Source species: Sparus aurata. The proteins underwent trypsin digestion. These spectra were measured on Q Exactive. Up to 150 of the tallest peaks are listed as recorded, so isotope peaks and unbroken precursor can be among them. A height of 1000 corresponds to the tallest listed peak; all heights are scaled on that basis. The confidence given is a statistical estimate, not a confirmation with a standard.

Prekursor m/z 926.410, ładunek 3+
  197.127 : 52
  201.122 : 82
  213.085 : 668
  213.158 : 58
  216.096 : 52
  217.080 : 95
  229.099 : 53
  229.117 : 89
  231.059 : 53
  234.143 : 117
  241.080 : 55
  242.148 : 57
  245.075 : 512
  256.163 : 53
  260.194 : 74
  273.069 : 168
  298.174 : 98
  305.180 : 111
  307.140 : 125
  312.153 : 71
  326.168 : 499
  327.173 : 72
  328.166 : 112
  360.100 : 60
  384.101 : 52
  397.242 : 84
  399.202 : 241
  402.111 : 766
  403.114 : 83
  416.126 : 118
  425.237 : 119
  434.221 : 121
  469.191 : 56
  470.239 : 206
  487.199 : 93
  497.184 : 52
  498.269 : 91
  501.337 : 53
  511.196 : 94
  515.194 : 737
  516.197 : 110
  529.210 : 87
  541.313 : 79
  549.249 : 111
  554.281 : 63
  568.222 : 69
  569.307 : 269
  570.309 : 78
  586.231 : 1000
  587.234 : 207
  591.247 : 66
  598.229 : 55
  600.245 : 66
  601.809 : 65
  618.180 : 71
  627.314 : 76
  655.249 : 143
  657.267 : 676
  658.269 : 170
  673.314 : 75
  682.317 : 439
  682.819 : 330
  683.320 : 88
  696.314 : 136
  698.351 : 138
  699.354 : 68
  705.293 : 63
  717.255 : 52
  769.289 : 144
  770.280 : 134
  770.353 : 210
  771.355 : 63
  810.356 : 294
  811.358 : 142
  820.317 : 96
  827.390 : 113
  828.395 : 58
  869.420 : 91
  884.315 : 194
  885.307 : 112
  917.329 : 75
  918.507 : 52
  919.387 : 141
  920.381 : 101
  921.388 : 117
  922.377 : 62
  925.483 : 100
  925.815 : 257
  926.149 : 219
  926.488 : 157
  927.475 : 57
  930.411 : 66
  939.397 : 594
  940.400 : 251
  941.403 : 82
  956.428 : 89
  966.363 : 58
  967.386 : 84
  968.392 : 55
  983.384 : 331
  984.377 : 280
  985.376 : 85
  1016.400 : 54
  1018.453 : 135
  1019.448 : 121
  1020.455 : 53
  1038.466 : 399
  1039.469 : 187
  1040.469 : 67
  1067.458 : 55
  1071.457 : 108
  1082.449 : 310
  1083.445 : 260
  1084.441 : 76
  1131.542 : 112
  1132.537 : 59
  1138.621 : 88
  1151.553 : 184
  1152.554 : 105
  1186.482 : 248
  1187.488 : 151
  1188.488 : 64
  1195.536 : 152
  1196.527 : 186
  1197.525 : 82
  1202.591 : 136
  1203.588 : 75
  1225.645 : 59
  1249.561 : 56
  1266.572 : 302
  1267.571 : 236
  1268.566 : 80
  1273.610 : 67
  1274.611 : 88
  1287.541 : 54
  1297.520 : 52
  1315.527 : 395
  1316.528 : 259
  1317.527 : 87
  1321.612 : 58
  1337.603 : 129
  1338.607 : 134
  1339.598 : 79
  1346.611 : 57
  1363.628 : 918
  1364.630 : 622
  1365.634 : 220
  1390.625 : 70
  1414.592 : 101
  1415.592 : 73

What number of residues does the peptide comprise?
25 residues long.

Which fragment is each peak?
* 234.143 = y2
* 305.180 = y3
* 312.153 = int VPD
* 326.168 = int EVP
* 327.173 = int EVP 13C
* 328.166 = int PMV
* 360.100 = int EDD
* 399.202 = b4
* 425.237 = int VPDL
* 434.221 = y4
* 470.239 = b5
* 487.199 = int VEEE
* 498.269 = int PMVAV
* 541.313 = a6
* 549.249 = y5
* 554.281 = int PDLVE
* 569.307 = b6
* 570.309 = b6 13C
* 627.314 = int PMVAVE
* 673.314 = y12-H2O^2
* 682.317 = y12^2
* 682.819 = y12^2 13C
* 683.320 = y12^2 13C2
* 696.314 = y6
* 698.351 = b7
* 699.354 = b7 13C
* 810.356 = y7
* 811.358 = y7 13C
* 827.390 = b8
* 828.395 = b8 13C
* 921.388 = y8-H2O
* 922.377 = y8-NH3
* 939.397 = y8
* 940.400 = y8 13C
* 941.403 = y8 13C2
* 956.428 = b9
* 1038.466 = y9
* 1039.469 = y9 13C
* 1040.469 = y9 13C2
* 1071.457 = b10
* 1151.553 = y10
* 1152.554 = y10 13C
* 1186.482 = b11
* 1187.488 = b11 13C
* 1188.488 = b11 13C2
* 1266.572 = y11
* 1267.571 = y11 13C
* 1268.566 = y11 13C2
* 1297.520 = b12-H2O
* 1315.527 = b12
* 1316.528 = b12 13C
* 1317.527 = b12 13C2
* 1346.611 = y12-NH3
* 1363.628 = y12
* 1364.630 = y12 13C
* 1365.634 = y12 13C2
* 1414.592 = b13
* 1415.592 = b13 13C

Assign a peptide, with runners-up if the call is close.
APMVAVEEEDDEVPDLVENFDEASK - highly likely

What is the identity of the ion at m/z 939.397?
Peak m/z 939.397 -> y8: the last 8 residues (ENFDEASK), charge 1+.

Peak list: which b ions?
b4, b5, b6, b7, b8, b9, b10, b11, b12 and b13.

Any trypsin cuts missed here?
Zero.

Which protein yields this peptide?
Transcription factor BTF3 (LOC115582476, A0A671YBD6), residues 134 to 158.